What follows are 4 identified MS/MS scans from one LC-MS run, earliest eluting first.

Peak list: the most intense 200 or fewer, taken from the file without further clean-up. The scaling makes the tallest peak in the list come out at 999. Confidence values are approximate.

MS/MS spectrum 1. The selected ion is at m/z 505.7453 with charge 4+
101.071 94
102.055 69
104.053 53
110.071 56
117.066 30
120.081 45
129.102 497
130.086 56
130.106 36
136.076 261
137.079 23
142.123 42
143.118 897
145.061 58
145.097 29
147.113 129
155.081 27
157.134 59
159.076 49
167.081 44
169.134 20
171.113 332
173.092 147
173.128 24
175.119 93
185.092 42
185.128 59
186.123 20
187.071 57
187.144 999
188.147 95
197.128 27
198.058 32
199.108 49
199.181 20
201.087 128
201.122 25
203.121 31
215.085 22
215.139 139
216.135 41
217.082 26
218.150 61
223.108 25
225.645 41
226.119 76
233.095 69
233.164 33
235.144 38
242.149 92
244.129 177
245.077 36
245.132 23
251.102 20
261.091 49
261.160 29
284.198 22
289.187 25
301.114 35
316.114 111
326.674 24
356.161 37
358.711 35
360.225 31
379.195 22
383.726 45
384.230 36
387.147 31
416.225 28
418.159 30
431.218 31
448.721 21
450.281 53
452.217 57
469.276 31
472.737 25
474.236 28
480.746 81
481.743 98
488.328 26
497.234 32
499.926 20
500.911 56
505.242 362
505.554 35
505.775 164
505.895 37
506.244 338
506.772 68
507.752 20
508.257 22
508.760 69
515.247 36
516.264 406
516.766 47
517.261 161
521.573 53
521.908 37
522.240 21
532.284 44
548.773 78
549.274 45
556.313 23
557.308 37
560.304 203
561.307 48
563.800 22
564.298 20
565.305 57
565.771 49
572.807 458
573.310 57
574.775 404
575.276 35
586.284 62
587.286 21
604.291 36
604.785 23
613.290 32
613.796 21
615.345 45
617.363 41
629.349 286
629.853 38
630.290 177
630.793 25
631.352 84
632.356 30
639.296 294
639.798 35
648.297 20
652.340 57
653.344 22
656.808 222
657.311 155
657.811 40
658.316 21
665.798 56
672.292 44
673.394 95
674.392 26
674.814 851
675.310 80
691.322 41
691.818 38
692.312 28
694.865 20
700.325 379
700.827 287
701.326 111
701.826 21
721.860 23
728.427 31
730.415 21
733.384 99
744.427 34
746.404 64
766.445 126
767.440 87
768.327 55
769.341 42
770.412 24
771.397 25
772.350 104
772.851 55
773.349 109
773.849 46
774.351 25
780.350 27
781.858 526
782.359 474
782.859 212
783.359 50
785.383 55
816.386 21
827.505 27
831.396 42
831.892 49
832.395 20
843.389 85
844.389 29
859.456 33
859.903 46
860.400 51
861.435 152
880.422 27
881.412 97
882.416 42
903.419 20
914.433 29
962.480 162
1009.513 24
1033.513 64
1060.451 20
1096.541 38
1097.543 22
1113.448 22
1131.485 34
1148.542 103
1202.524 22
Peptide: TISGVYSSESKNDSDFKR
Conf.: 0.99
Precursor error: -1.2 ppm; Measured neutral mass: 2018.952 Da; Order not shown by the fragments: T1-I2, N12-D13, F16-K17
Ions assigned: 175.119 y1; 450.281 y3; 225.645 y3(2+); 565.305 y4; 652.340 y5; 326.674 y5(2+); 881.412 y7; 1009.513 y8; 1096.541 y9; 548.773 y9(2+); 613.290 y10(2+); 656.808 y11(2+); 700.325 y12(2+); 781.858 y13(2+); 521.573 y13(3+); 831.396 y14(2+); 859.903 y15(2+); 903.419 y16(2+); 215.139 b2; 604.291 y10-18(2+); 604.785 y10-17(2+); 648.297 y11-17(2+); 691.322 y12-18(2+); 773.349 y13-17(2+); 197.128 b2-18; 187.144 a2; 226.119 internal SGV-18; 244.129 internal SGV; 102.055 Imm-E; 120.081 Imm-F; 136.076 Imm-Y; 137.079 Imm-Y isotope; 188.147 a2 isotope; 245.132 internal SGV isotope; 521.908 y13(3+) isotope; 522.240 y13(3+) 2nd isotope; 549.274 y9(2+) isotope; 613.796 y10(2+) isotope; 653.344 y5 isotope; 657.311 y11(2+) isotope; 657.811 y11(2+) 2nd isotope; 658.316 y11(2+) 3rd isotope; 691.818 y12-18(2+) isotope; 700.827 y12(2+) isotope; 701.326 y12(2+) 2nd isotope; 701.826 y12(2+) 3rd isotope; 773.849 y13-17(2+) isotope; 774.351 y13-17(2+) 2nd isotope; 782.359 y13(2+) isotope; 782.859 y13(2+) 2nd isotope; 783.359 y13(2+) 3rd isotope; 831.892 y14(2+) isotope; 832.395 y14(2+) 2nd isotope; 860.400 y15(2+) isotope; 882.416 y7 isotope; 1097.543 y9 isotope

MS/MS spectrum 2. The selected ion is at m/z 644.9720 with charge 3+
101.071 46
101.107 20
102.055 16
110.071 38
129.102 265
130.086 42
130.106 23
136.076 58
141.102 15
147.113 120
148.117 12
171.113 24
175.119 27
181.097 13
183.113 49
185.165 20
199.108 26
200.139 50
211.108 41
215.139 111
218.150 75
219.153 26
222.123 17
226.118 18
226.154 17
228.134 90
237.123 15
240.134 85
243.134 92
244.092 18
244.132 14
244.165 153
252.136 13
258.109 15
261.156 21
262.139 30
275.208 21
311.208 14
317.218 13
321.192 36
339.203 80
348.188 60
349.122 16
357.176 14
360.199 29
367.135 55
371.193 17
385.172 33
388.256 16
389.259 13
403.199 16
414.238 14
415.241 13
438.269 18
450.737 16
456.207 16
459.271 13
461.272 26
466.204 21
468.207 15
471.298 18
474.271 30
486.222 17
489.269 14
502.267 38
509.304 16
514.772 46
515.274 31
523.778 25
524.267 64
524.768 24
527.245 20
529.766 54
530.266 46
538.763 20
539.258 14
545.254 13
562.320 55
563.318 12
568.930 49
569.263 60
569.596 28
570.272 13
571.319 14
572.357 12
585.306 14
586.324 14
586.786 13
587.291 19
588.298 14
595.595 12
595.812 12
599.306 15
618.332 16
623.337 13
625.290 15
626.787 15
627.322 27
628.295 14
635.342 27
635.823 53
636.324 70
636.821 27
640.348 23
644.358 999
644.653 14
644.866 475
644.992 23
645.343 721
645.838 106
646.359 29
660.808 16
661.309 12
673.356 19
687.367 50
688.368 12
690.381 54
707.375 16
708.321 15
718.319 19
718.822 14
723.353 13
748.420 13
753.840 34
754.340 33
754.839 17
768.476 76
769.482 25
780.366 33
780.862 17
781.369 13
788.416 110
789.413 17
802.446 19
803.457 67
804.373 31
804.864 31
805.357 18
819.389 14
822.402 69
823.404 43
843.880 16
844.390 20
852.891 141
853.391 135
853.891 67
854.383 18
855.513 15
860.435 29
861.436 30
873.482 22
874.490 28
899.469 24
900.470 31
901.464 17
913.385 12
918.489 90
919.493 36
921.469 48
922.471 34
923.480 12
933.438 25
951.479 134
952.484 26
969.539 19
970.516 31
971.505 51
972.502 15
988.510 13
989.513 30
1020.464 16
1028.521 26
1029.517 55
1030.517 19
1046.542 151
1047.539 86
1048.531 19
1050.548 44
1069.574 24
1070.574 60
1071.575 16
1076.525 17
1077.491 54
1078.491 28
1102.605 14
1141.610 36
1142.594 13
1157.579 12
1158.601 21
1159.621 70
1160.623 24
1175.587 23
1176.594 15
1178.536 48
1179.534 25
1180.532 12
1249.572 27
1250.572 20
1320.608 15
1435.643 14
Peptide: INPTADAATGC(+57.02)GYMAYKK selected as M+1
Conf.: 0.90
Measured neutral mass: 1931.894 Da (M+1 peak); Order not shown by the fragments: I1-N2, P3-T4, G12-Y13
Ions assigned: 147.113 y1; 275.208 y2; 438.269 y3; 509.304 y4; 640.348 y5; 860.435 y7; 1020.464 y8; 1077.491 y9; 1178.536 y10; 1249.572 y11; 625.290 y11(2+); 1320.608 y12; 660.808 y12(2+); 1435.643 y13; 718.319 y13(2+); 753.840 y14(2+); 852.891 y16(2+); 568.930 y16(3+); 228.134 b2; 129.102 y1-18; 130.086 y1-17; 843.880 y16-18(2+); 211.108 b2-17; 200.139 a2; 101.107 Imm-K; 136.076 Imm-Y; 130.106 y1-18 isotope; 148.117 y1 isotope; 569.263 y16(3+) isotope; 569.596 y16(3+) 2nd isotope; 661.309 y12(2+) isotope; 718.822 y13(2+) isotope; 754.340 y14(2+) isotope; 754.839 y14(2+) 2nd isotope; 853.391 y16(2+) isotope; 853.891 y16(2+) 2nd isotope; 861.436 y7 isotope; 1078.491 y9 isotope; 1179.534 y10 isotope; 1180.532 y10 2nd isotope; 1250.572 y11 isotope
Another precursor seems to contribute: LEQDLQTLSNK/2 at m/z 644.84, with 243.134 b2; 261.156 y2; 348.188 y3; 371.193 b3; 461.272 y4; 486.222 b4; 562.320 y5; 599.306 b5; 690.381 y6; 803.457 y7; 918.489 y8; 1028.521 b9; 1046.542 y9; 1175.587 y10

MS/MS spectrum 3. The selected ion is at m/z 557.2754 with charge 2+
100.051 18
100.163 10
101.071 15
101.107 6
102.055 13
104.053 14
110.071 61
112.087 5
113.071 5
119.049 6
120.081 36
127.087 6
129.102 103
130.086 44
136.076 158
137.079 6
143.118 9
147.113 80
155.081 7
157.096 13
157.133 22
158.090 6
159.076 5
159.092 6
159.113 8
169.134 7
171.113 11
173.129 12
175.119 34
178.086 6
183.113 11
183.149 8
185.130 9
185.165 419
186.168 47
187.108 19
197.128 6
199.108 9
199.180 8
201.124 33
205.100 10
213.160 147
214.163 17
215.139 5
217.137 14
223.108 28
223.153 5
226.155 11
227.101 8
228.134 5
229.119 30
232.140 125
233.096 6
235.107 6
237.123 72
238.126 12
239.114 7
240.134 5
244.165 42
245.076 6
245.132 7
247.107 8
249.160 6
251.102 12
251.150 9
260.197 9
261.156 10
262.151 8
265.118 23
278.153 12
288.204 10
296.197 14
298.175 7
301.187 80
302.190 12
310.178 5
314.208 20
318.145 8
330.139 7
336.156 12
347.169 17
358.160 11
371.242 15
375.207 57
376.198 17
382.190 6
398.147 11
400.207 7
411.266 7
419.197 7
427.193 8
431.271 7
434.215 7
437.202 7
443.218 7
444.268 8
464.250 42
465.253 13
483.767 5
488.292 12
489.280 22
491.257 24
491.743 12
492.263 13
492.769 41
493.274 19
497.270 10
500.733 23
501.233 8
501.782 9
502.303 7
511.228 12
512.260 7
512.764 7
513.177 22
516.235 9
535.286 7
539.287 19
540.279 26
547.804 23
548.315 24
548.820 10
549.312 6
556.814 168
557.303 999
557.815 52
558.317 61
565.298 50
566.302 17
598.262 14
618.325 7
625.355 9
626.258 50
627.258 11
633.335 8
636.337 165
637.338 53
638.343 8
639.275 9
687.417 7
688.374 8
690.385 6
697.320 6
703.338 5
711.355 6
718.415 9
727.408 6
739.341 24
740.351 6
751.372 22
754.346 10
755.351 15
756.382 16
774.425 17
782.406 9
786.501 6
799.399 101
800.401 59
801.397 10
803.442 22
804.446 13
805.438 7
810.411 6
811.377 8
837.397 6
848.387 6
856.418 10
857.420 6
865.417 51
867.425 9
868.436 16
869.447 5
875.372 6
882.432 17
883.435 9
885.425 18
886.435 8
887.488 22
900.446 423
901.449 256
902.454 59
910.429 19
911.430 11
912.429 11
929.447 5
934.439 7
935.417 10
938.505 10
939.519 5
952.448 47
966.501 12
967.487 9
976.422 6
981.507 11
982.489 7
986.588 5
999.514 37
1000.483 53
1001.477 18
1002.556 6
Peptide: IDEMHIPMK
Conf.: 0.90
Precursor error: +0.4 ppm; Measured neutral mass: 1112.536 Da; Order not shown by the fragments: none
Ions assigned: 147.113 y1; 278.153 y2; 375.207 y3; 488.292 y4; 625.355 y5; 756.382 y6; 885.425 y7; 443.218 y7(2+); 500.733 y8(2+); 229.119 b2; 358.160 b3; 626.258 b5; 739.341 b6; 129.102 y1-18; 130.086 y1-17; 867.425 y7-18; 434.215 y7-18(2+); 201.124 a2; 598.262 a5; 101.107 Imm-K; 102.055 Imm-E; 104.053 Imm-M; 110.071 Imm-H; 501.233 y8(2+) isotope; 627.258 b5 isotope; 740.351 b6 isotope; 886.435 y7 isotope
Another precursor seems to contribute: LVTYATYGPK/2 at m/z 556.80, with 213.160 b2; 244.165 y2; 301.187 y3; 314.208 b3; 464.250 y4; 565.298 y5; 636.337 y6; 799.399 y7; 900.446 y8; 999.514 y9

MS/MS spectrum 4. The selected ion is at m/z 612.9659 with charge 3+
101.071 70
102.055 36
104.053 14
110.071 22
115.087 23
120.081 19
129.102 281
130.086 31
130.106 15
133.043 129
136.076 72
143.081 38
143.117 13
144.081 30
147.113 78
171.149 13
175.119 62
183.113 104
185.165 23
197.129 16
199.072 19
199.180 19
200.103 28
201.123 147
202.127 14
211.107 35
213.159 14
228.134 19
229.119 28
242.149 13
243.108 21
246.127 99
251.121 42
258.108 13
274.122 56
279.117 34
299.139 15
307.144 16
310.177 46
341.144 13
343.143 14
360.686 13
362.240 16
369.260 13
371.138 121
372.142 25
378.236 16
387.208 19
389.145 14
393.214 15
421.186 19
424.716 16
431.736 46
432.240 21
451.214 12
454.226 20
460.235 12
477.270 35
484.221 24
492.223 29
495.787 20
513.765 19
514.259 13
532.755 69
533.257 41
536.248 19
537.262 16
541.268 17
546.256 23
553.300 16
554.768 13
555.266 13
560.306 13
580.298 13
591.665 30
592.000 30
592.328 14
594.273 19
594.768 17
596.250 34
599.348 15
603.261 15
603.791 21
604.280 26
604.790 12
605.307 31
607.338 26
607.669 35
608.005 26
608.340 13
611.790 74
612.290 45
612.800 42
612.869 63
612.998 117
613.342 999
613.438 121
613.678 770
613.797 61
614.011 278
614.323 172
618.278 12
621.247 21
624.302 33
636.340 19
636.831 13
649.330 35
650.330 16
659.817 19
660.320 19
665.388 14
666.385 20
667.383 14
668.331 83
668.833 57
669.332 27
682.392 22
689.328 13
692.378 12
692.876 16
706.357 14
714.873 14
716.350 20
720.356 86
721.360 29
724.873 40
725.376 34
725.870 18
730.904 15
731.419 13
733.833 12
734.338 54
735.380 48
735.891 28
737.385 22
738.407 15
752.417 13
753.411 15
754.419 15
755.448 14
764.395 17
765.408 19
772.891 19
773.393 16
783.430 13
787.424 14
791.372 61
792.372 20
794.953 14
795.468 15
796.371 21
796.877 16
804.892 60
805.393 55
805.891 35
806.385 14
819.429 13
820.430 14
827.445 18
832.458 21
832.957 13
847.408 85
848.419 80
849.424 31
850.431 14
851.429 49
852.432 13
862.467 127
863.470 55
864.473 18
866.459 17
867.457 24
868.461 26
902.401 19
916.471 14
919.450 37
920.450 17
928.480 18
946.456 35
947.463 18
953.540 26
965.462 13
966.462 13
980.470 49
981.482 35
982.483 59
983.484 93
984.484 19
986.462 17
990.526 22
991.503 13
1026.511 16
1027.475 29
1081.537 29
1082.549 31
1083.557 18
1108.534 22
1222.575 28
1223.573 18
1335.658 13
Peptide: EVC(+57.02)LLNQENIM(+15.99)DSKK
Conf.: 0.99
Precursor error: +0.1 ppm; Measured neutral mass: 1835.876 Da; Order not shown by the fragments: E1-V2, S13-K14
Ions assigned: 147.113 y1; 362.240 y3; 477.270 y4; 624.302 y5; 737.385 y6; 851.429 y7; 980.470 y8; 1108.534 y9; 554.768 y9(2+); 1222.575 y10; 1335.658 y11; 668.331 y11(2+); 724.873 y12(2+); 804.892 y13(2+); 229.119 b2; 389.145 b3; 986.462 b8; 129.102 y1-18; 130.086 y1-17; 460.235 y4-17; 560.306 y5-64; 720.356 y6-17; 360.686 y6-17(2+); 916.471 y8-64; 546.256 y9-17(2+); 659.817 y11-17(2+); 692.876 y12-64(2+); 772.891 y13-64(2+); 796.371 y13-17(2+); 211.107 b2-18; 371.138 b3-18; 484.221 b4-18; 102.055 a1; 201.123 a2; 387.208 internal C(+57.02)LL; 101.071 Imm-Q; 104.053 Imm-M; 133.043 Imm-C(cam); 130.106 y1-18 isotope; 202.127 a2 isotope; 372.142 b3-18 isotope; 555.266 y9(2+) isotope; 660.320 y11-17(2+) isotope; 668.833 y11(2+) isotope; 669.332 y11(2+) 2nd isotope; 721.360 y6-17 isotope; 725.376 y12(2+) isotope; 773.393 y13-64(2+) isotope; 796.877 y13-17(2+) isotope; 805.393 y13(2+) isotope; 805.891 y13(2+) 2nd isotope; 806.385 y13(2+) 3rd isotope; 852.432 y7 isotope; 981.482 y8 isotope; 1223.573 y10 isotope

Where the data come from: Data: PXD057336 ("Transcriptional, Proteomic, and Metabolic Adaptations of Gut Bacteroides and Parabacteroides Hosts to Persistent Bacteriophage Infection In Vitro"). Digestion enzyme: trypsin. Tandem mass spectra were obtained on Orbitrap Exploris 480 by means of HCD fragmentation.